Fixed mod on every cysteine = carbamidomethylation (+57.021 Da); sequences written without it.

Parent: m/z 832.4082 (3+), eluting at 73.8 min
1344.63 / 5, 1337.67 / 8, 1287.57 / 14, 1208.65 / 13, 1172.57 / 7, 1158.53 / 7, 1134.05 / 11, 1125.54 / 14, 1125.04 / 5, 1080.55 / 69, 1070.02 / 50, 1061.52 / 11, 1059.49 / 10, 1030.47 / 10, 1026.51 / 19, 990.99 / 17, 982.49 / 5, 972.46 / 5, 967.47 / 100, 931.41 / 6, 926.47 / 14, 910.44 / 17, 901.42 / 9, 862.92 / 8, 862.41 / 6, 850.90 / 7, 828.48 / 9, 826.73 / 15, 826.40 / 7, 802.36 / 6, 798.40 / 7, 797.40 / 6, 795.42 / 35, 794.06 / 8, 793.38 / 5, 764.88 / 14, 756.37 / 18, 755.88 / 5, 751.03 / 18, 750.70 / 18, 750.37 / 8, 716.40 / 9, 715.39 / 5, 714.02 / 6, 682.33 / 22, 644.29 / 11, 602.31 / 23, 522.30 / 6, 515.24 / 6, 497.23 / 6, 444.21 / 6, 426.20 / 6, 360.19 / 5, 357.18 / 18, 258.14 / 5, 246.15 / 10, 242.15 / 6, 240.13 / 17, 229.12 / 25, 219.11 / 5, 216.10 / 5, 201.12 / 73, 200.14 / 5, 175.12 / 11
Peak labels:
y8: 967.47
a2: 201.12
y9: 1080.55
y18++: 1070.02
y6: 795.42
b2: 229.12
y5: 682.33
y17++: 1026.51
b13-NH3++: 756.37
b3: 357.18
y16++: 990.99
y7: 910.44
int. EK-H2O: 240.13
p-NH3+++: 826.73
y19-NH3++: 1125.54
y15++: 926.47
b11: 1287.57
b13++: 764.88
y10: 1208.65
y19++: 1134.05
b6: 644.29
y18-NH3++: 1061.52
y1: 175.12
b9: 1030.47
b8: 901.42
y11: 1337.67
b10: 1158.53
b15++: 850.90
p-H2O+++: 826.40
b4-H2O: 426.20
b4: 444.21
b5-H2O: 497.23
b5: 515.24
int. LQ: 242.15
y4: 522.30
y14++: 862.41
b14++: 793.38
y19-H2O++: 1125.04
int. EK: 258.14
b13-H2O++: 755.88
int. QS: 216.10
What it could be:
- DLQSAEKEEQEKLGDICFSLR [high]
Modifications: only the fixed ones; Elemental formula: C105H171N29O39S; Theoretical neutral mass: 2494.2010 Da; Precursor mass error: +0.7 ppm; Explained intensity: 79%; Bond coverage: 17 of 20; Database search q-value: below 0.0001; Taxon: Homo sapiens; Residues whose order the peaks leave open: D1-L2, F18-L20

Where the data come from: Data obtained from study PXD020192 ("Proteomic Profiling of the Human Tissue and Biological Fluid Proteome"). The sample was sourced from Homo sapiens. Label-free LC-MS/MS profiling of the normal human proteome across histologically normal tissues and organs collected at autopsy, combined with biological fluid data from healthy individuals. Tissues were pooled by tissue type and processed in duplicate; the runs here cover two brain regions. The protein sample was treated with trypsin for digestion. These are HCD spectra acquired on Q Exactive HF.